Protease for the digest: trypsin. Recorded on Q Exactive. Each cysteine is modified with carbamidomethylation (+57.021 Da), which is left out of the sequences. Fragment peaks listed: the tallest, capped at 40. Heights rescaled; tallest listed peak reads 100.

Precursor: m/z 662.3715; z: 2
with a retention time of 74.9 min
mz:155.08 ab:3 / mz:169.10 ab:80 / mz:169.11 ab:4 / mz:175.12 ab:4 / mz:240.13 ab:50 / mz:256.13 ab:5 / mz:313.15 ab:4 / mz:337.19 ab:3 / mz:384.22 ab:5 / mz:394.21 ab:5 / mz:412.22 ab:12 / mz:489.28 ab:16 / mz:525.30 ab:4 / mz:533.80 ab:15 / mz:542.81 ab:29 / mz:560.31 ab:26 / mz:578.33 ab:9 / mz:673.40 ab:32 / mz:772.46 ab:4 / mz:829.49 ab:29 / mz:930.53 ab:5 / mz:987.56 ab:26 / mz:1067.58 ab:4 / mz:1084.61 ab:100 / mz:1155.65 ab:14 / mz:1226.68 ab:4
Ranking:
1. PAAPGTGVIAGGSIR: 0.99
PTMs: none
Molecular formula: C57H98N18O18
Bond coverage: 11 of 14
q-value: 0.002
Precursor neutral mass: 1322.728 Da
Assignments:
mz:155.08 ab:3 (PG internal) / mz:169.10 ab:80 (b2) / mz:169.11 ab:4 (unassigned) / mz:175.12 ab:4 (y1) / mz:240.13 ab:50 (b3) / mz:256.13 ab:5 (PGT internal) / mz:313.15 ab:4 (PGTG internal) / mz:337.19 ab:3 (b4) / mz:384.22 ab:5 (unassigned) / mz:394.21 ab:5 (b5) / mz:412.22 ab:12 (PGTGV internal) / mz:489.28 ab:16 (y5) / mz:525.30 ab:4 (PGTGVI internal) / mz:533.80 ab:15 (y12-H2O++) / mz:542.81 ab:29 (y12++) / mz:560.31 ab:26 (y6) / mz:578.33 ab:9 (y13++) / mz:673.40 ab:32 (y7) / mz:772.46 ab:4 (y8) / mz:829.49 ab:29 (y9) / mz:930.53 ab:5 (y10) / mz:987.56 ab:26 (y11) / mz:1067.58 ab:4 (y12-NH3) / mz:1084.61 ab:100 (y12) / mz:1155.65 ab:14 (y13) / mz:1226.68 ab:4 (y14)